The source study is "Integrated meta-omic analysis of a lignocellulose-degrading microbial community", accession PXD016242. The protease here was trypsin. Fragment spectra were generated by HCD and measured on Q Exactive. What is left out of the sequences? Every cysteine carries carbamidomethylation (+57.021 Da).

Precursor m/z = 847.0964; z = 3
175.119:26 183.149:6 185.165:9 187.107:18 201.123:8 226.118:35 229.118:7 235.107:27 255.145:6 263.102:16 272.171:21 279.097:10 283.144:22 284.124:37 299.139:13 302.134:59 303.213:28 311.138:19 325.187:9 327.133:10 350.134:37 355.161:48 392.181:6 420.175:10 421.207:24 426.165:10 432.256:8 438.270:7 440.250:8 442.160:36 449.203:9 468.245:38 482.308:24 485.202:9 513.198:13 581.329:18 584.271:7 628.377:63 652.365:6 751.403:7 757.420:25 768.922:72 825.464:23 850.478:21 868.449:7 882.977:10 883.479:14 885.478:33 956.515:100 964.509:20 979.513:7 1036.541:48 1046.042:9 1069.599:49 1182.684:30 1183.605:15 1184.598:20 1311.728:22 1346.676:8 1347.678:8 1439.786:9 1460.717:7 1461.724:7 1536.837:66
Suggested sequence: VSDFYYDLPQELIAQEPVEKR (confidence 0.99)
Modifications: none; Elemental formula: C116H175N27O37; Calculated monoisotopic mass: 2538.2642 Da; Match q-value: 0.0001; From protein: S-adenosylmethionine:tRNA ribosyltransferase-isomerase (queA, A3DE14); Species: Acetivibrio thermocellus
Peak labels: 175.119 is y1, 187.107 is b2, 201.123 is internal DL-CO, 226.118 is internal PQ, 229.118 is internal DL, 235.107 is internal DF-CO, 263.102 is internal DF, 279.097 is internal YD, 283.144 is internal FY-CO, 284.124 is b3-H2O, 299.139 is internal YY-CO, 302.134 is b3, 303.213 is y2, 311.138 is internal FY, 327.133 is internal YY, 350.134 is internal SDF, 355.161 is internal PQE, 392.181 is internal YDL, 421.207 is a4, 426.165 is internal DFY, 432.256 is y3, 442.160 is internal YYD, 449.203 is b4, 468.245 is internal LPQE, 513.198 is internal SDFY, 581.329 is internal PQELI, 628.377 is y5, 652.365 is internal PQELIA, 757.420 is y6, 768.922 is y13++, 825.464 is y14++, 868.449 is y7-NH3, 882.977 is y15++, 883.479 is y15++ iso1, 885.478 is y7, 956.515 is y8, 964.509 is y16++, 1046.042 is y17++, 1069.599 is y9, 1182.684 is y10, 1311.728 is y11, 1439.786 is y12, 1536.837 is y13